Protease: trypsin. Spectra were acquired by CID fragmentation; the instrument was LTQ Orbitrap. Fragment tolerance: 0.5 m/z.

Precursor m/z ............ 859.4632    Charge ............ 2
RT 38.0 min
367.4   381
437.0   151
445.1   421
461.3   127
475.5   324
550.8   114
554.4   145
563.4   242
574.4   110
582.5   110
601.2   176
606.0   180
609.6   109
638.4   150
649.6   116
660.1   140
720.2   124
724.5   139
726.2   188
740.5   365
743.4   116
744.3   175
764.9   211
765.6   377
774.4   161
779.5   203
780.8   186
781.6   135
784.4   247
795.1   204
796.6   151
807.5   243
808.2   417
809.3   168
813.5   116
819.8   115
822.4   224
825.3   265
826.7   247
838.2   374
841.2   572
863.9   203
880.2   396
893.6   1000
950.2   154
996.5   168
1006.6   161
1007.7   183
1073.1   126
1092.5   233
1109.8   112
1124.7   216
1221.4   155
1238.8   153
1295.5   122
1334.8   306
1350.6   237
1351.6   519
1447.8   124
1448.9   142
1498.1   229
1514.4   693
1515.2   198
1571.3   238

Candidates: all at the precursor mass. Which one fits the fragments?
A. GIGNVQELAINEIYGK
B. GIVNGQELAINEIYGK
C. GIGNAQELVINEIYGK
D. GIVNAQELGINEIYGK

D: GIVNAQELGINEIYGK.

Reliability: 98%
Identified fragments:
* 367.4 = y3
* 765.6 = y14-H2O(2+)
* 774.4 = y14(2+)
* 807.5 = b8-H2O
* 825.3 = b8
* 893.6 = y8
* 1006.6 = y9
* 1092.5 = b11-NH3
* 1238.8 = b12
* 1334.8 = y12
* 1351.6 = b13
* 1448.9 = y13